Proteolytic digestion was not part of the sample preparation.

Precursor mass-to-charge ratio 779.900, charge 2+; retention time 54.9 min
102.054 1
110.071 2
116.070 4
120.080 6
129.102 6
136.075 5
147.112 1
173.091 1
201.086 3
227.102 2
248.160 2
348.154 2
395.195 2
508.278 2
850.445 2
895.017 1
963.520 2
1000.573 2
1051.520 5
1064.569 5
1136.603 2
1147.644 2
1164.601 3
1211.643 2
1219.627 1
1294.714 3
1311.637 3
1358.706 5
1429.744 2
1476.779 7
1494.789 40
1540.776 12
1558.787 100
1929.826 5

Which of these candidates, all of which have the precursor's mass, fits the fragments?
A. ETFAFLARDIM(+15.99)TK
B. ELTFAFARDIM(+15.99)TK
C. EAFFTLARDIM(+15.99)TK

C - EAFFTLARDIM(+15.99)TK. Matching b and y ions: 10 for A, 9 for B and 15 for C.

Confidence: 0.99
Interpreted peaks: a1 at 102.054, Imm-F at 120.080, y1-H2O at 129.102, y1 at 147.112, a2 at 173.091, b2 at 201.086, y2 at 248.160, b3 at 348.154, y3 at 395.195, y4 at 508.278, y7 at 850.445, y8 at 963.520, y9-CH4SO at 1000.573, b9 at 1051.520, y9 at 1064.569, a10 at 1136.603, y10-CH4SO at 1147.644, b10 at 1164.601, y10 at 1211.643, y11-CH4SO at 1294.714, b11 at 1311.637, y11 at 1358.706, y12 at 1429.744, precursor at 1558.787